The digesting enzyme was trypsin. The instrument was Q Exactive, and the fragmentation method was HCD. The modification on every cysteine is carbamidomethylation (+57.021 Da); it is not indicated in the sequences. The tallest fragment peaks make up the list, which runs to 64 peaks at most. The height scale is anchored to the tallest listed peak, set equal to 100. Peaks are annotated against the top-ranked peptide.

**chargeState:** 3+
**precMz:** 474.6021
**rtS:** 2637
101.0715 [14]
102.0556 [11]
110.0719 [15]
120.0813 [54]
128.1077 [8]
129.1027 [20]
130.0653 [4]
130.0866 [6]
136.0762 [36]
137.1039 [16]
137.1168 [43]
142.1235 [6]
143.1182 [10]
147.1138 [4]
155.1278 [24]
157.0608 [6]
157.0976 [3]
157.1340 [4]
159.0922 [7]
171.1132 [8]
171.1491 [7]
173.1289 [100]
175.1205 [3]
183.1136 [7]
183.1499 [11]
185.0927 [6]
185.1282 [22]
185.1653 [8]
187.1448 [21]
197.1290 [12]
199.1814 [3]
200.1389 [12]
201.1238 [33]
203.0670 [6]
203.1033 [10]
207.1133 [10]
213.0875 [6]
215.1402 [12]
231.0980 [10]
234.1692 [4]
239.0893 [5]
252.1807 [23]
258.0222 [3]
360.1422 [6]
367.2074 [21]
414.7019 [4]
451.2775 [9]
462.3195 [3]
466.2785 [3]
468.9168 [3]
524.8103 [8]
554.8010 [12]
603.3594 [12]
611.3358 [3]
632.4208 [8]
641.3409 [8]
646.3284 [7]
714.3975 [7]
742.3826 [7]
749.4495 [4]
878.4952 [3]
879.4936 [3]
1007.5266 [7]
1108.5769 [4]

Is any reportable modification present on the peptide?
Yes. Modification list: a heavy SILAC label on K8 and a heavy SILAC label on K12.

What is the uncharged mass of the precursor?
First m/z − 1.00728, then × 3: 1420.784 Da.

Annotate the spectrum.
173.1289  a2
120.0813  imm(F)
137.1168  y1-H2O
201.1238  b2
155.1278  y1
367.2074  y3
554.8010  y9^2
102.0556  imm(E)
183.1136  b2-H2O
1007.5266  y8
360.1422  int. TEE
749.4495  y6
1108.5769  y9
466.2785  y4
879.4936  y7+i
611.3358  y10^2
878.4952  y7
468.9168  parent-NH3^3

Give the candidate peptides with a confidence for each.
1) TVITEEFK(+8.01)VPDK(+8.01) 0.95

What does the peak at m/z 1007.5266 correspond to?
Peak m/z 1007.5266 -> y8: the last 8 residues (EEFKVPDK), charge 1+.

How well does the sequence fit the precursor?
Theoretical m/z = 474.6001, thus error = +4.2 ppm.

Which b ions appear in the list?
b2.

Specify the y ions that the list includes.
y1, y3, y4, y6, y7, y8, y9 and y10.